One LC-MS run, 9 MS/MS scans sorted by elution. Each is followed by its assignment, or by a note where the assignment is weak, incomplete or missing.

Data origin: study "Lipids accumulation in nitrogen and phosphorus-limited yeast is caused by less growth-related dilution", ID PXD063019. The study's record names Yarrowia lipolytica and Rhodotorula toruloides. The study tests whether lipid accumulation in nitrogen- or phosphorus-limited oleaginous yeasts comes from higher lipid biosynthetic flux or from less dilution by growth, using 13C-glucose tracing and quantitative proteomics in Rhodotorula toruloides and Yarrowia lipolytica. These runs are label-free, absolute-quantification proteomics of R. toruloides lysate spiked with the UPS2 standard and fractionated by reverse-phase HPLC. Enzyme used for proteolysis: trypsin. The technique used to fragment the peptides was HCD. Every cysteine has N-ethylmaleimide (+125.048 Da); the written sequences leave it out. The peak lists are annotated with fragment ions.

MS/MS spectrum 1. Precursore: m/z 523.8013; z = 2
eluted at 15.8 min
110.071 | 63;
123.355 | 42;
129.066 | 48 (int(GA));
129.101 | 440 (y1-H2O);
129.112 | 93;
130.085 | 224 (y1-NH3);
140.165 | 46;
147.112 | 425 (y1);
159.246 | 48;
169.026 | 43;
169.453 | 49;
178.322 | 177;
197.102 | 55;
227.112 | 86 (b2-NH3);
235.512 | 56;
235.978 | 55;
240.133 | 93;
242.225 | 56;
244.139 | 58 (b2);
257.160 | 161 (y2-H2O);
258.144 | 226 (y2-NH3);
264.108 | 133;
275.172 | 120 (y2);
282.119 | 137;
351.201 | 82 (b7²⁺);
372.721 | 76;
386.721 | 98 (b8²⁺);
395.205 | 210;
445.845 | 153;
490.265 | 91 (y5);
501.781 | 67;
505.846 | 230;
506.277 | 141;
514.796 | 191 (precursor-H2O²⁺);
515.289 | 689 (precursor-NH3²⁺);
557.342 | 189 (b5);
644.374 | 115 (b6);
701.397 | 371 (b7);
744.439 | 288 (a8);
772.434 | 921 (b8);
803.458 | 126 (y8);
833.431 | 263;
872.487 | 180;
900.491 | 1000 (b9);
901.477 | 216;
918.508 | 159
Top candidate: SRLTVSGAQK
Match confidence: 0.90
Molecular formula: C43H79N15O15 | Explained intensity: 68% | Backbone bonds with an ion: 6 of 9 | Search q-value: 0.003

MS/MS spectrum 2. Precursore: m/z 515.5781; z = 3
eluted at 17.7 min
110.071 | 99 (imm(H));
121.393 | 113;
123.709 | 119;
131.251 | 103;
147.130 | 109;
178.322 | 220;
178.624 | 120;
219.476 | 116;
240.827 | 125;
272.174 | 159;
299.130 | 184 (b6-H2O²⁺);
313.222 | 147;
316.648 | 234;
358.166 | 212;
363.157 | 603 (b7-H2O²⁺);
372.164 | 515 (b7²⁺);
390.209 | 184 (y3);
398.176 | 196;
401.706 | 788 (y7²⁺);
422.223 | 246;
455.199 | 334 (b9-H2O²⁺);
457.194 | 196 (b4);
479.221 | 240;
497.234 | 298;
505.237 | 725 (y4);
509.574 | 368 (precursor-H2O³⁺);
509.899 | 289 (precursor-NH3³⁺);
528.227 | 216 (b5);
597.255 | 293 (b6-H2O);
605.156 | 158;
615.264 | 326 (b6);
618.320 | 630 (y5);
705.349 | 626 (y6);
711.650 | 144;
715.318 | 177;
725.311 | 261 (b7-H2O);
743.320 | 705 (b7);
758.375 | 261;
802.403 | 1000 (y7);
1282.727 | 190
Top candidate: [Gln->pyro-Glu]-QAHHASQPSLDSQR
Match confidence: 0.99
Molecular formula: C63H97N23O23 | Explained intensity: 69% | Backbone bonds with an ion: 8 of 13 | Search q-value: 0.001 | Species: Rhodotorula toruloides

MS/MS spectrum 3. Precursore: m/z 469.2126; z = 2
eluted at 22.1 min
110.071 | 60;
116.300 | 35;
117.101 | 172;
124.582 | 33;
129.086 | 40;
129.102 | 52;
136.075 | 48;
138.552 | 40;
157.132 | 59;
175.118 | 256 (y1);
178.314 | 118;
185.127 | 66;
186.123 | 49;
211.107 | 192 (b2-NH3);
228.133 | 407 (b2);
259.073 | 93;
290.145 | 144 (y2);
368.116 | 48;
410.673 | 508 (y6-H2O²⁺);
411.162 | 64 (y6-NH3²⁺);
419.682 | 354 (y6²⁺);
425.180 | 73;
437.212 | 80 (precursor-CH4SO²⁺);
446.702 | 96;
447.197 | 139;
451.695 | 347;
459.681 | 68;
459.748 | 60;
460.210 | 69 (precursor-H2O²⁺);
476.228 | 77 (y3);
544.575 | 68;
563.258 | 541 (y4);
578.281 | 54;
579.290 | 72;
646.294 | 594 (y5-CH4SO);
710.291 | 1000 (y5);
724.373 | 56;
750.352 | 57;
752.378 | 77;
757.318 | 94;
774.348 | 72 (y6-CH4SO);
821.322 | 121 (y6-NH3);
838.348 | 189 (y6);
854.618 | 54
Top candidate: VQM[Oxidation]SWDR
Match confidence: 0.99
Molecular formula: C39H60N12O13S | Explained intensity: 68% | Backbone bonds with an ion: 6 of 6 | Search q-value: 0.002

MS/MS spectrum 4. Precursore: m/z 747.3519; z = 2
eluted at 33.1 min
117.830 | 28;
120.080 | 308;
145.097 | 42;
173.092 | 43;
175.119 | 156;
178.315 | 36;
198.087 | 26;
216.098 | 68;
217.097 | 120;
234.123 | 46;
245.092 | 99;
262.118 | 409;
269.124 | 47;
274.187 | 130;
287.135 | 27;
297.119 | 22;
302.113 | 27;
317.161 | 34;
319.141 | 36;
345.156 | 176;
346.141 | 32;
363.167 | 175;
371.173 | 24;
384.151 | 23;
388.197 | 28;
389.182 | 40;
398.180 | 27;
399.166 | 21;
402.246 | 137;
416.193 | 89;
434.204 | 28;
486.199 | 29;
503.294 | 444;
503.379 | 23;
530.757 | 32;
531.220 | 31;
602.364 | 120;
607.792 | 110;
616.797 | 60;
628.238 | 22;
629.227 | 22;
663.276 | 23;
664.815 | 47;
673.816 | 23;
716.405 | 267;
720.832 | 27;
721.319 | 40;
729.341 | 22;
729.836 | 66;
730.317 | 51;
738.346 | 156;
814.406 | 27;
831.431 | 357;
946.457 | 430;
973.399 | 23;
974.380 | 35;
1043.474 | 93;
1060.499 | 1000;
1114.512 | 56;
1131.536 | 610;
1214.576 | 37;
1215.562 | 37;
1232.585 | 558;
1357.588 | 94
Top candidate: no peptide assigned

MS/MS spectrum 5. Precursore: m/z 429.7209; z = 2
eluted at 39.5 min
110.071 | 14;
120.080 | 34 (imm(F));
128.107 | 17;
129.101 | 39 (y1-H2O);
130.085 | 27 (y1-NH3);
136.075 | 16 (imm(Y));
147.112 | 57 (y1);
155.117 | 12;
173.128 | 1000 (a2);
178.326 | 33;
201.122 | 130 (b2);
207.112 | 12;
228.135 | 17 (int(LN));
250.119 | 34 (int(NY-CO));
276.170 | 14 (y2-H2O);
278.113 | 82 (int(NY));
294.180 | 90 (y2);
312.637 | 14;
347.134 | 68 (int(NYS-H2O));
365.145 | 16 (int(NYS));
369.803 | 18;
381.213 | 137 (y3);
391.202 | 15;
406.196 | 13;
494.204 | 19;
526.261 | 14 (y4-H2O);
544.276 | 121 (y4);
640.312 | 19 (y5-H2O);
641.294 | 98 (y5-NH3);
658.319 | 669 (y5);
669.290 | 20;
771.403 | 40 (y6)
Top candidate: SLNYSFK
Match confidence: 0.99
Molecular formula: C40H59N9O12 | Explained intensity: 94% | Backbone bonds with an ion: 6 of 6 | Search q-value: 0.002

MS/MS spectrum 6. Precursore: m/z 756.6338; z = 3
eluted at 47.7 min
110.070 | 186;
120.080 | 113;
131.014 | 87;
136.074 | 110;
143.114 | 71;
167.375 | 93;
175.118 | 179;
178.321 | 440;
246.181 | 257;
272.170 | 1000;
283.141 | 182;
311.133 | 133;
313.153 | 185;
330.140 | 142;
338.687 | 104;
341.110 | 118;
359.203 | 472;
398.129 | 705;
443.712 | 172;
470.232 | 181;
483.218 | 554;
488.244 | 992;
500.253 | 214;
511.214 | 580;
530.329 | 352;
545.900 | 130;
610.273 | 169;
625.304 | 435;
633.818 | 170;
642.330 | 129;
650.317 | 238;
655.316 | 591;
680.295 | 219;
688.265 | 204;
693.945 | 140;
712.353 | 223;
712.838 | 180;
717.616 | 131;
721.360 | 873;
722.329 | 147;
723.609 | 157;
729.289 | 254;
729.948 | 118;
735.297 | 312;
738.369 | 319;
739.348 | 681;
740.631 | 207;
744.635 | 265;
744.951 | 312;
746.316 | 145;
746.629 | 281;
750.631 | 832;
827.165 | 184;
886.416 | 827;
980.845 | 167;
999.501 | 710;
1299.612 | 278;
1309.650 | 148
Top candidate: no confident match

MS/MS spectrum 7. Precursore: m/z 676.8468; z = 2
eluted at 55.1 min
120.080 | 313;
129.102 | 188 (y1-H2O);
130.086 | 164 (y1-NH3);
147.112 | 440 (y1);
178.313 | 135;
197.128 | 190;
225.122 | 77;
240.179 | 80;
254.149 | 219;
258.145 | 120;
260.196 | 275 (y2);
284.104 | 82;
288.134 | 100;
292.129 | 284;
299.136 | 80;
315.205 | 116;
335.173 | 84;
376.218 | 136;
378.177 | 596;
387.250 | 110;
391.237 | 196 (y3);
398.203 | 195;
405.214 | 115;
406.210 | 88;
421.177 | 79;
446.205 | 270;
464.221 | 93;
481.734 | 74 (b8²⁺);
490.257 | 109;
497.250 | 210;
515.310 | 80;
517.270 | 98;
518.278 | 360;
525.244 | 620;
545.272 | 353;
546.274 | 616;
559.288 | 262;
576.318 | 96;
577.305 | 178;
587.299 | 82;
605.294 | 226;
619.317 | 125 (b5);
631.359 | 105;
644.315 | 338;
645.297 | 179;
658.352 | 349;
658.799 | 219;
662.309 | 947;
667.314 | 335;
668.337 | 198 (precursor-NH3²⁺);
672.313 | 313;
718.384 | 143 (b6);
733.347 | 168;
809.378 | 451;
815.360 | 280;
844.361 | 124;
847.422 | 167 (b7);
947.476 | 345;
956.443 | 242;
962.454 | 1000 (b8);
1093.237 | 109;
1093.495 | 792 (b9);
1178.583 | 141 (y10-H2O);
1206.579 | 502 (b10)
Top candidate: RAVEYVEDMLK
Match confidence: 0.90
Molecular formula: C59H97N15O19S | Explained intensity: 28% | Backbone bonds with an ion: 6 of 10 | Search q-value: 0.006

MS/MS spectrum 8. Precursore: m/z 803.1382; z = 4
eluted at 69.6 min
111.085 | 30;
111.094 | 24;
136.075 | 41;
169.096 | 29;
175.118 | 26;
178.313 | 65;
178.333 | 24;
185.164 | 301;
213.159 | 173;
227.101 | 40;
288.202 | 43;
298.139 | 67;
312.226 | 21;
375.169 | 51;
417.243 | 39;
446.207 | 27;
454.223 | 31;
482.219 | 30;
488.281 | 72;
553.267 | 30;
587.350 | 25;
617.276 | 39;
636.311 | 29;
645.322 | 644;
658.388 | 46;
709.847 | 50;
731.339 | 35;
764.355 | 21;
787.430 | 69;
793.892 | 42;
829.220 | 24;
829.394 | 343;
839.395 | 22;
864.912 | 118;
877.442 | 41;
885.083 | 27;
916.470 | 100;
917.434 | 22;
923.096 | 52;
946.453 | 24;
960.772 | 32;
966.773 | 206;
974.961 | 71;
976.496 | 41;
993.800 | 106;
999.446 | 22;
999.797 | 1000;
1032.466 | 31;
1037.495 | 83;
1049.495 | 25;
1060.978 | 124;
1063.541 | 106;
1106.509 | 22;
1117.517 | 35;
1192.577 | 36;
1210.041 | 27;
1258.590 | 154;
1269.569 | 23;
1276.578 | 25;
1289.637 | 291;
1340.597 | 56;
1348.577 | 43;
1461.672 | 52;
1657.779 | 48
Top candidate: no reliable match

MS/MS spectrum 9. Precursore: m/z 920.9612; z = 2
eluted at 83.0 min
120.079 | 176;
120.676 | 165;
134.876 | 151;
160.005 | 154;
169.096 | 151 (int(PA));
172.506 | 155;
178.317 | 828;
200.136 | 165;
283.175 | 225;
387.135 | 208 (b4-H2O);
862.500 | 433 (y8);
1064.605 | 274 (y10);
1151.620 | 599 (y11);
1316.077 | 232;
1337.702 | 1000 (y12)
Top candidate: DASMVWSTTPAYASLIK
Match confidence: 0.90
Molecular formula: C83H129N19O26S | Explained intensity: 54% | Backbone bonds with an ion: 4 of 16 | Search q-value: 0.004